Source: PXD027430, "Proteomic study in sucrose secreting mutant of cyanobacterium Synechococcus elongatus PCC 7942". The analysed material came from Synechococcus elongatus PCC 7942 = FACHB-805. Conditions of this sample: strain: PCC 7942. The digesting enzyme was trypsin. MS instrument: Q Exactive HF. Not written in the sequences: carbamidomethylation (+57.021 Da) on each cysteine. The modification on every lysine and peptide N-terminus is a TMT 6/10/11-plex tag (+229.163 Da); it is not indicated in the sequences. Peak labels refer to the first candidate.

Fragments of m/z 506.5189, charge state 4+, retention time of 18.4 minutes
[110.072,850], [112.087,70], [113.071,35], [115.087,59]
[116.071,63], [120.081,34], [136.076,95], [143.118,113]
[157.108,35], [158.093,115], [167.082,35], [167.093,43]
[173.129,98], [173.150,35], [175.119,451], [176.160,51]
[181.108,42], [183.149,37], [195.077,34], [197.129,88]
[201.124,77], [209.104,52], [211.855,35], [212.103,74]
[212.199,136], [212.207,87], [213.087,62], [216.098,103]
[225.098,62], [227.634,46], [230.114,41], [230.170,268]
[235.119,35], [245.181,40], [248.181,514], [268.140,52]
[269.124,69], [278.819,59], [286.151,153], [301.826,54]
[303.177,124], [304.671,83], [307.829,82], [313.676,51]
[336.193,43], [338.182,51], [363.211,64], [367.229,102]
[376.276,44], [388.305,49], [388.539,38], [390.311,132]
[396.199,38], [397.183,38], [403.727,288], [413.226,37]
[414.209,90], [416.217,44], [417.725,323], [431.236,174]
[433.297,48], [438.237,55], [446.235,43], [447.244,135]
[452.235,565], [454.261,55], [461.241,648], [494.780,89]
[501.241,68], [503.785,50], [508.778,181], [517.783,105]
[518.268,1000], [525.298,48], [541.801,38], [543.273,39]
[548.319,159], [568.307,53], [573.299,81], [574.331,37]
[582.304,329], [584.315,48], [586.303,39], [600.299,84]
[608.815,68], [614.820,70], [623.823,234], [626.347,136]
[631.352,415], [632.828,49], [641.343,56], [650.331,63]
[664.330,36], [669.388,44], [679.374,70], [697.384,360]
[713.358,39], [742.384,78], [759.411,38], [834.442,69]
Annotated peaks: 175.119 = y1+ | 303.177 = y2+ | 431.236 = y3+ | 518.268 = y4+ | 631.352 = y5+ | 759.411 = y6+ | 367.229 = b1+ | 454.261 = b2+ | 227.634 = b2++ | 525.298 = b3+ | 626.347 = b4+ | 313.676 = b4++ | 697.384 = b5+ | 834.442 = b6+ | 417.725 = b6++ | 278.819 = b6+++ | 461.241 = b7++ | 307.829 = b7+++ | 517.783 = b8++ | 582.304 = b9++ | 388.539 = b9+++ | 632.828 = b10++ | 157.108 = y1-H2O+ | 158.093 = y1-NH3+ | 286.151 = y2-NH3+ | 413.226 = y3-H2O+ | 414.209 = y3-NH3+ | 501.241 = y4-NH3+ | 742.384 = y6-NH3+ | 586.303 = y10-H2O++ | 304.671 = b4-H2O++ | 679.374 = b5-H2O+ | 452.235 = b7-H2O++ | 508.778 = b8-H2O++ | 573.299 = b9-H2O++ | 623.823 = b10-H2O++ | 669.388 = a5+ | 173.129 = internal SL-CO | 181.108 = internal AH-CO | 201.124 = internal SL | 209.104 = internal AH | 212.103 = internal TQ-H2O | 216.098 = internal SQ | 225.098 = internal HS | 230.114 = internal TQ | 338.182 = internal HSL | 397.183 = internal TAHS | 110.072 = Imm-H | 112.087 = Imm-R-NH3 | 230.170 = tag ion
Suggested sequence: HSATAHSLETQISQQR [0.99]
Calculated monoisotopic mass: 2022.0446 Da
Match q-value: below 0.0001
Precursor neutral mass: 2022.046 Da
Order not fixed by the main ion series: none